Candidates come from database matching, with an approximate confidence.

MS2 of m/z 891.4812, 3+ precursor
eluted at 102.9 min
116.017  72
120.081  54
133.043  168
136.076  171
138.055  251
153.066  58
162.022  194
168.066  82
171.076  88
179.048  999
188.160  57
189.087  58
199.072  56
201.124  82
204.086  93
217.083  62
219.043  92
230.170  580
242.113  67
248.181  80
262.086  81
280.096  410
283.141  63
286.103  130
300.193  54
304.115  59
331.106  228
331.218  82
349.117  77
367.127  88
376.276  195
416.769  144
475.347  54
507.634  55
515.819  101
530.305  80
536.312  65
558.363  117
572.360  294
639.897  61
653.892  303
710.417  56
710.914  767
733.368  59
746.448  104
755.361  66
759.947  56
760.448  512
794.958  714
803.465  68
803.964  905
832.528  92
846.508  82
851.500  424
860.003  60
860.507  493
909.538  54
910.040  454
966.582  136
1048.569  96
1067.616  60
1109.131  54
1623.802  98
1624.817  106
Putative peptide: (+229.16)-STGK(+229.16)PTLYNVSLVLSDTASTC(+57.02) 0.99
Error: +2.7 ppm
Matched intensity: 74%
Cleavages seen: 14 of 20
Protein's organism: Canis lupus
Peak annotations: y1 179.048; y2 280.096; y3 367.127; b4 832.528; b4^2+ 416.769; b6^2+ 515.819; b7^2+ 572.360; b8^2+ 653.892; b9^2+ 710.914; b10^2+ 760.448; b11^2+ 803.964; b12^2+ 860.507; b13^2+ 910.040; b14^2+ 966.582; b16^2+ 1067.616; y2-18 262.086; y3-18 349.117; b11-18^2+ 794.958; b12-18^2+ 851.500; b17-18^2+ 1109.131; int ST-18 171.076; int ST 189.087; int DT-18 199.072; int SL 201.124; int DT 217.083; int SDT-18 286.103; int VSL 300.193; int SDT 304.115; C(cam) immonium 133.043; Y immonium 136.076; cleaved tag 230.170

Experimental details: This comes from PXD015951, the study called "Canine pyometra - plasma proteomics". The specimen is from Canis lupus familiaris. Recorded for this sample: material: blood plasma. Enzymatic digestion was performed using trypsin. Instrument: Q Exactive Plus.